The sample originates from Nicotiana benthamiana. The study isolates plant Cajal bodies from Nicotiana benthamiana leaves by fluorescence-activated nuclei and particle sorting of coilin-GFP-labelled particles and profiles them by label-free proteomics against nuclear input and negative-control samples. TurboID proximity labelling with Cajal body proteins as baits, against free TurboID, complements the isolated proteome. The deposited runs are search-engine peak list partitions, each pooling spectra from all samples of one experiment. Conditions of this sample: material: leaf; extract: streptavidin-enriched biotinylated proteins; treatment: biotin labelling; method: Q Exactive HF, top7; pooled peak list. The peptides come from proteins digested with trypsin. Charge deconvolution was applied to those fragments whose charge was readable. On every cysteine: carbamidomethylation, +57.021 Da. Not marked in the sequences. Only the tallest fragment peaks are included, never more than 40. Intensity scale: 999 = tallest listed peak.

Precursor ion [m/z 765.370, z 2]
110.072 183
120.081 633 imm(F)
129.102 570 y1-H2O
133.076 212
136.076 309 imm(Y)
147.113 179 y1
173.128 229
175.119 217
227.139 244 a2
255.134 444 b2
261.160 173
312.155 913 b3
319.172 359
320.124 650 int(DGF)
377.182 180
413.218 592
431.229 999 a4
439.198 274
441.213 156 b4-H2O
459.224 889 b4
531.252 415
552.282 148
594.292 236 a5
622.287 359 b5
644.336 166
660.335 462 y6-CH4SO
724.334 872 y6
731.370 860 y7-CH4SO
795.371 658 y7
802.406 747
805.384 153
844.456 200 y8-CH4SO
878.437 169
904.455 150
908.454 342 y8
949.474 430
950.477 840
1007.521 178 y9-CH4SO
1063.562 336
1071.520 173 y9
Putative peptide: (+26)-LDGFYIAPAFM(ox)DK (probable, 90%)
Mods: an acetaldehyde adduct on the N-terminus and oxidation on M11; Calculated mass: 1528.7272 Da; Explained intensity: 63%; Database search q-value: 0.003; Neutral mass: 1528.725 Da